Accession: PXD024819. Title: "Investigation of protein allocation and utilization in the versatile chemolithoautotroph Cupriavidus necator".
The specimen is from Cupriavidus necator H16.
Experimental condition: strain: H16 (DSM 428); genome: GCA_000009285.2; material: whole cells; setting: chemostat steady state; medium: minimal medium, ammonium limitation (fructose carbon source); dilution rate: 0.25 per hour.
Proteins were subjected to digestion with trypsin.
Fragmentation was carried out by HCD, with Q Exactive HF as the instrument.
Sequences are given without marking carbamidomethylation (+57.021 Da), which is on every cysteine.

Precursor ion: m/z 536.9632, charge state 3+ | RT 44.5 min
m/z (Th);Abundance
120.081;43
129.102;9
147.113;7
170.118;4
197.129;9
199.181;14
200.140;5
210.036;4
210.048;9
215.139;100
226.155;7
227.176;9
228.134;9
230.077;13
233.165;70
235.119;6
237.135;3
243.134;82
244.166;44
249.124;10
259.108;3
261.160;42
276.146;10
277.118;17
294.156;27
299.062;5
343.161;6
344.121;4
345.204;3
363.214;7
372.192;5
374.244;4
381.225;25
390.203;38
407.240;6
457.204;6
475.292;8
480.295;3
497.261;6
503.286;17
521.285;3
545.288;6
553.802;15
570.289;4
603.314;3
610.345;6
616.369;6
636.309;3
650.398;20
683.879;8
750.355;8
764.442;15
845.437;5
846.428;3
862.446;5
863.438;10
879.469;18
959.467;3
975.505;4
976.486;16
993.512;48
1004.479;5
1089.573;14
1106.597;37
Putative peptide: LEFIINN[Deamidated]NIGVHPK [0.98]
Mods: deamidation on N7; Chemical formula: C74H117N19O21; Theoretical neutral mass: 1607.8671 Da; Precursor mass error: +0.4 ppm; Cleavages seen: 11 of 13; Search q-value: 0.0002; Observed mass: 1607.868 Da
Annotation:
mz,ion
215.139,a(2)
243.134,b(2)
233.165,internal-FI-CO
993.512,y(9)
244.166,y(2)
120.081,imm. F
261.160,internal-FI
390.203,b(3)
1106.597,y(10)
294.156,internal-GVH
381.225,y(3)
650.398,y(6)
879.469,y(8)
277.118,internal-EF
503.286,b(4)
976.486,y(9)-NH3
553.802,y(10)²⁺
764.442,y(7)
199.181,internal-II-CO
1089.573,y(10)-NH3
230.077,internal-NN[Deamidated]
249.124,internal-EF-CO
129.102,y(1)-H2O
228.134,internal-IN
227.176,internal-II
475.292,a(4)
683.879,y(12)²⁺
147.113,y(1)
363.214,y(3)-H2O
226.155,y(2)-H2O
497.261,y(9)²⁺
235.119,internal-HP
610.345,y(11)²⁺
545.288,y(10)-NH3²⁺
343.161,internal-INN[Deamidated]
457.204,internal-INN[Deamidated]N
407.240,internal-IGVH
616.369,b(5)
372.192,b(3)-H2O
862.446,y(8)-NH3
200.140,internal-IN-CO
845.437,b(7)
344.121,internal-NN[Deamidated]N
374.244,internal-FII
480.295,y(4)
237.135,internal-VH
259.108,internal-EF-H2O